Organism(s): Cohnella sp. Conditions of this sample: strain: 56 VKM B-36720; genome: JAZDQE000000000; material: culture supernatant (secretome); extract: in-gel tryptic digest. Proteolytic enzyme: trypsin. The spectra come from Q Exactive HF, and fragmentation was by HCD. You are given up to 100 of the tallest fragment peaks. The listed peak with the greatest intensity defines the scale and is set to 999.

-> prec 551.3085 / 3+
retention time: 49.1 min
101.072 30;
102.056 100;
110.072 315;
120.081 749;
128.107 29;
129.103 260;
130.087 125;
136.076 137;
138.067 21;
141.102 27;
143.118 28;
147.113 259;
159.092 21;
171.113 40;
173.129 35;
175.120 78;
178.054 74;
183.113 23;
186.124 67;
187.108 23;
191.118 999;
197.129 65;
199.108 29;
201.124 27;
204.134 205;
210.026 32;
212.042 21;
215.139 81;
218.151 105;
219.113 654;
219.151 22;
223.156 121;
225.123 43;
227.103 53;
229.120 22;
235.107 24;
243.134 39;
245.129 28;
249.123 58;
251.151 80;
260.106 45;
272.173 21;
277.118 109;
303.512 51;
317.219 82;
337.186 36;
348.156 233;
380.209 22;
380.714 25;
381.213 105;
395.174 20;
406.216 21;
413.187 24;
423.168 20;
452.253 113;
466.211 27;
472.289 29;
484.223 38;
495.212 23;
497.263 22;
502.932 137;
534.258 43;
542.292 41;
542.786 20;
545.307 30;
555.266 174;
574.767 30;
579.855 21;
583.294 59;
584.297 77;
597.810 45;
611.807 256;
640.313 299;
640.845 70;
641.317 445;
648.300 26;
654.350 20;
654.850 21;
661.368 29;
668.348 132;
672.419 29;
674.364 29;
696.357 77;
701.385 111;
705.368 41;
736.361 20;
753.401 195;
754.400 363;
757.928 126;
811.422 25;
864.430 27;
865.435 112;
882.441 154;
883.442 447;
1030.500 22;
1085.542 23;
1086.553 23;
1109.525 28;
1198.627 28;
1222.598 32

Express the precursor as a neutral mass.
In daltons, 1650.904, from (m/z − 1.00728) × 3.

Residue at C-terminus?
Residue: lysine (K).

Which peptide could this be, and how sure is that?
HIEDRLSEELLLGK (prob. 0.99)

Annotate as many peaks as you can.
110.072 (imm H), 129.103 (y1-H2O), 147.113 (y1), 611.807 (b10^2+), 204.134 (y2), 753.401 (b13^2+), 555.266 (b9^2+), 668.348 (b11^2+), 757.928 (y13^2+), 130.087 (y1-NH3), 223.156 (a2), 701.385 (y12^2+), 102.056 (imm E), 317.219 (y3), 251.151 (b2), 186.124 (y2-H2O), 1222.598 (b10), 545.307 (prec-H2O^3+), 1109.525 (b9), 187.108 (y2-NH3)
Apparently also in the isolation window: AFEIGMAYAK [z=2] - 218.151 (y2), 219.113 (b2), 348.156 (b3), 381.213 (y3), 452.253 (y4), 583.294 (y5), 640.313 (y6), 882.441 (y8)